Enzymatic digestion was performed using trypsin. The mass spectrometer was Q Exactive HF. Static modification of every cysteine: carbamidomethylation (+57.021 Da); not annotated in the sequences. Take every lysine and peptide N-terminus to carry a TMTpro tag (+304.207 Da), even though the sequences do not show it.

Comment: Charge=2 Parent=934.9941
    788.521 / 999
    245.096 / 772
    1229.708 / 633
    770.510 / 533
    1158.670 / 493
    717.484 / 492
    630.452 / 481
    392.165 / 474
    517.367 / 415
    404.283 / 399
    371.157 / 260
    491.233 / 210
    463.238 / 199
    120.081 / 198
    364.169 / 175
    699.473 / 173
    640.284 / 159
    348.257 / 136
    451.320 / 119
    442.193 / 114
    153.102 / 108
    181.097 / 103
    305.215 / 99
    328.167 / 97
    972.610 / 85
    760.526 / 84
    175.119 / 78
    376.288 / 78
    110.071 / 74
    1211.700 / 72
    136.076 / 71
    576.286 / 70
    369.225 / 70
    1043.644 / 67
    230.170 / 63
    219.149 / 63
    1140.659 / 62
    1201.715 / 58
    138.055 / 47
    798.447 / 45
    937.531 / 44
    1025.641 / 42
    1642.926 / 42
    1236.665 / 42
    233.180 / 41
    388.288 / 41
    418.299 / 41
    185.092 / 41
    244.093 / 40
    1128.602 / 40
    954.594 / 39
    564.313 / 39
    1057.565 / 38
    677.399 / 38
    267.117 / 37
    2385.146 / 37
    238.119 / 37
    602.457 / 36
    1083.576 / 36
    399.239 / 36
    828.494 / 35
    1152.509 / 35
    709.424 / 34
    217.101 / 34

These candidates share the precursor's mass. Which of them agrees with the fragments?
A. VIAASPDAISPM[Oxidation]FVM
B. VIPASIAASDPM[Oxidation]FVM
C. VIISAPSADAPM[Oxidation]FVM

C fits best. Count of matched b and y ions: 4 for A, 4 for B and 11 for C.

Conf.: 0.95
What each peak is: b5 788.52 | int. PM[Oxidation] 245.10 | b10 1229.71 | b5-H2O 770.51 | b9 1158.67 | b4 717.48 | b3 630.45 | int. PM[Oxidation]F 392.17 | b2 517.37 | b1 404.28 | int. PSAD 371.16 | int. PM[Oxidation]FV 491.23 | Imm-F 120.08 | b4-H2O 699.47 | y5 640.28 | int. PSADA 442.19 | intact tag 305.22 | b7 972.61 | a5 760.53 | a1 376.29 | b10-H2O 1211.70 | y5-CH4SO 576.29 | b8 1043.64 | b9-H2O 1140.66 | a10 1201.72 | b8-H2O 1025.64 | int. PS 185.09 | b7-H2O 954.59 | a3 602.46 | y11 1152.51 | int. PM[Oxidation]-CO 217.10